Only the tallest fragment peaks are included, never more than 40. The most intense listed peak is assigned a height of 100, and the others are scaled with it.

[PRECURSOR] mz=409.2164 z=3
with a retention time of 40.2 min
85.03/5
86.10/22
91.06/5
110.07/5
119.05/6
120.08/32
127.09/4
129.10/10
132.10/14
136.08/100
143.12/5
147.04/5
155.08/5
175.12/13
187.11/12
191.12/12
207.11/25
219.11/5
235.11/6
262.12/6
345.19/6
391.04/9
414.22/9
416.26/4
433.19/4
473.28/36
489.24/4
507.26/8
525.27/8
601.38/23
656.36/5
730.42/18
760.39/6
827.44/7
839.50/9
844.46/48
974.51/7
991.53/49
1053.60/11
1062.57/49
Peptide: YAFNEKGQLR
Confidence: high, 99%
Theoretical neutral mass: 1224.6251 Da; Share of listed intensity explained: 77%; Bonds covered: 8 of 9; Protein match: Cotranscriptional regulator ARB2A (ARB2A, Q8WUF8); Protein positions: 65-74; Neutral mass: 1224.627 Da
Ion assignments:
86.10,imm(L/I)
120.08,imm(F)
136.08,imm(Y)
175.12,y(1)
191.12,internal AF-CO
207.11,a(2)
219.11,internal AF
235.11,b(2)
262.12,internal FN
414.22,y(7)-NH3^2
416.26,y(3)
473.28,y(4)
601.38,y(5)
730.42,y(6)
827.44,y(7)-NH3
844.46,y(7)
974.51,y(8)-NH3
991.53,y(8)
1062.57,y(9)

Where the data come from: The sample is from Homo sapiens. Recorded for this sample: extract: MHC class I immunoprecipitated peptides. Protease: none. The peptides were measured on orbitrap.